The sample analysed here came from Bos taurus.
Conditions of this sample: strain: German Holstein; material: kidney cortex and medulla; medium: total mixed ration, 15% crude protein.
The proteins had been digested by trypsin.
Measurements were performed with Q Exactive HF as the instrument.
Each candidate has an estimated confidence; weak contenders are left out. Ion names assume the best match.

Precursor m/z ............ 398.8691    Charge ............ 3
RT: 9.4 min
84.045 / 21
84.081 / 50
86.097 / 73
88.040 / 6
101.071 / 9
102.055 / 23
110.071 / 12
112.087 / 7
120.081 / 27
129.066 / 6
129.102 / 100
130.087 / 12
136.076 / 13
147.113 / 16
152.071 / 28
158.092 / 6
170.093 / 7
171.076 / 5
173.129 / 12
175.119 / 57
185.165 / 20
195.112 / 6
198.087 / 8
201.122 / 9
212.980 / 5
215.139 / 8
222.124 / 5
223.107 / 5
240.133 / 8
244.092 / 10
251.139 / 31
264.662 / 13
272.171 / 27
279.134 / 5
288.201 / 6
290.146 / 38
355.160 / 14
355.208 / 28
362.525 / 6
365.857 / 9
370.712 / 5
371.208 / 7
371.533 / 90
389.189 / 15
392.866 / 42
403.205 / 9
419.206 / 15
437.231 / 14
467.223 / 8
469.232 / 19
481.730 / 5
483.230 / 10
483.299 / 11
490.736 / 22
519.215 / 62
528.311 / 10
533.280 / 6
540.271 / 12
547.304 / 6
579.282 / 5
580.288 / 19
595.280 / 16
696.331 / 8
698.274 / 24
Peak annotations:
175.119,y1
272.171,y2
419.206,y3
547.304,y4
469.232,y7^2
533.280,y8^2
158.092,y1-NH3
355.208,y3-CH4SO
403.205,y6-NH3^2
437.231,y7-CH4SO^2
240.133,b2-H2O
355.160,b3-H2O
102.055,a1
392.866,prec-H2O^3
84.045,immonium E-H2O
84.081,immonium K-NH3
88.040,immonium D
101.071,immonium Q
112.087,immonium R-NH3
120.081,immonium F
Candidate peptides:
- EKDQFKM[Oxidation]PR (0.99)
Mods: oxidation on M7; Precursor error: -0.7 ppm; Intensity explained: 33%; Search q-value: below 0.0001; Neutral mass: 1193.585 Da; Residues whose order the peaks leave open: D3-F5